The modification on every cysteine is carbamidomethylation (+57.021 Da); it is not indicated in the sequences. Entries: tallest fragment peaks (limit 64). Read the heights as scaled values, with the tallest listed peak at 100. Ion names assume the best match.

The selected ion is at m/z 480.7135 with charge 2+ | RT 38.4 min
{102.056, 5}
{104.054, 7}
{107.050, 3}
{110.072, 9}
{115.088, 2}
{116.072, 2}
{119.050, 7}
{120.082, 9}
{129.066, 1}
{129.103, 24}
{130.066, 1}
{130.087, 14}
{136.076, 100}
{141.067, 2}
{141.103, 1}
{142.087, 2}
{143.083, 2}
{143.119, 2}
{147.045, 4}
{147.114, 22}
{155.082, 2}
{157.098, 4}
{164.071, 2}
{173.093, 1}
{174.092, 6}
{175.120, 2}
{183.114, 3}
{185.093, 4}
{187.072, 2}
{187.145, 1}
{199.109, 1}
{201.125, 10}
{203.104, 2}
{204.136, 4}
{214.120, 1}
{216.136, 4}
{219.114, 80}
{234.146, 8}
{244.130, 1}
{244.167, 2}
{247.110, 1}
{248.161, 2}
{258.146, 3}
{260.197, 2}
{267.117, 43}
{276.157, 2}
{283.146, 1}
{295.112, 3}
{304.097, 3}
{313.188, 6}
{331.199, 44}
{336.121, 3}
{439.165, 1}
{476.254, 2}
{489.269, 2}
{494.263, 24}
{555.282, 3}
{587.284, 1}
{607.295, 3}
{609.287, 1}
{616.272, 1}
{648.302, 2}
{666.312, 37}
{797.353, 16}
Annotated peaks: 147.114 = y1+ | 234.146 = y2+ | 331.199 = y3+ | 494.263 = y4+ | 609.287 = y5+ | 666.312 = y6+ | 797.353 = y7+ | 295.112 = b2+ | 129.103 = y1-H2O+ | 130.087 = y1-NH3+ | 216.136 = y2-H2O+ | 313.188 = y3-H2O+ | 476.254 = y4-H2O+ | 648.302 = y6-H2O+ | 267.117 = a2+ | 157.098 = int PS-CO | 185.093 = int PS | 304.097 = int MGD | 336.121 = int GDY | 104.054 = Imm-M | 136.076 = Imm-Y
Best hit: YMGDYPSK
Match probability: 99%
Close rivals: n/a
Modified residues: none
Molecular formula: C43H61N9O14S
Intensity explained: 65%
Bonds covered: 7 of 7
Source protein: Unconventional myosin-VIIa (MYO7A, Q13402)

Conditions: Taxon: Homo sapiens. Protease used: trypsin. For these spectra the fragmentation method was HCD.